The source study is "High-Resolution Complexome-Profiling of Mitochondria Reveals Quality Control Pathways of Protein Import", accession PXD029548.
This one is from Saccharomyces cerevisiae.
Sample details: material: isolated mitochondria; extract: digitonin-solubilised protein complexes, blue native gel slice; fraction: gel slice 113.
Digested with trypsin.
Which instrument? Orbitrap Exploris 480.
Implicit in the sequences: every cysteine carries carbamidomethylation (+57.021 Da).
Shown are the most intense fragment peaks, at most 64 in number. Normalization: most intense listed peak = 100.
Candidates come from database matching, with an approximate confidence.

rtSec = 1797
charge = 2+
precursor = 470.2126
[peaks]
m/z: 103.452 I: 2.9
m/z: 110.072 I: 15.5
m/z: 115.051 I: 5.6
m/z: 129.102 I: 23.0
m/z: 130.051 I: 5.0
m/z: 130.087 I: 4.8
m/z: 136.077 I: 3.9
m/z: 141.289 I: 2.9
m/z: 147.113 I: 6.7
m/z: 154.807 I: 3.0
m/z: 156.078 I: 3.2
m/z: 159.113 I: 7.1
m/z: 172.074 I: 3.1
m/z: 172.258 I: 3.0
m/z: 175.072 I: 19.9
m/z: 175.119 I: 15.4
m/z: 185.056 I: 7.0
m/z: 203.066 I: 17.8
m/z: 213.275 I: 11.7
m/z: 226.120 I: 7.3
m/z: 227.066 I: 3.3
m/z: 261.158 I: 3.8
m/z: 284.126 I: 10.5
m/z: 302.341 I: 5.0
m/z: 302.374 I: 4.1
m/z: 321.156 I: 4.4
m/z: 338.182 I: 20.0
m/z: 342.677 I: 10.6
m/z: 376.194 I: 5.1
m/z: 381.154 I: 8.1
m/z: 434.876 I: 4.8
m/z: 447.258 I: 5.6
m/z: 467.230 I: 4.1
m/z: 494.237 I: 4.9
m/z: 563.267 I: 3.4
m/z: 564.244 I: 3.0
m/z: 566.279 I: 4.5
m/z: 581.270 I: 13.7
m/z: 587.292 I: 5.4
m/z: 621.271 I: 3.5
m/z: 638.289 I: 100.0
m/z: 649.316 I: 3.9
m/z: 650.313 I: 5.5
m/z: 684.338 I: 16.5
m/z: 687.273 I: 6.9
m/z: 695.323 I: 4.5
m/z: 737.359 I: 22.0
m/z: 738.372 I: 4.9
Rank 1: DSVGNEYR, probability 99%
Modified residues: none
Elemental formula: C38H58N12O16
Calculated mass: 938.4094 Da
Precursor mass error: +1.4 ppm
Intensity explained: 55%
Measured neutral mass: 938.411 Da
Fragment annotation: 638.29 (y(5)), 737.36 (y(6)), 338.18 (y(2)), 175.07 (a(2)), 203.07 (b(2)), 175.12 (y(1)), 581.27 (y(4)), 284.13 (b(3)-H2O), 185.06 (b(2)-H2O), 321.16 (y(2)-NH3), 467.23 (y(3)), 136.08 (Y immonium), 621.27 (y(5)-NH3), 563.27 (y(4)-H2O), 172.07 (internal GN), 564.24 (y(4)-NH3)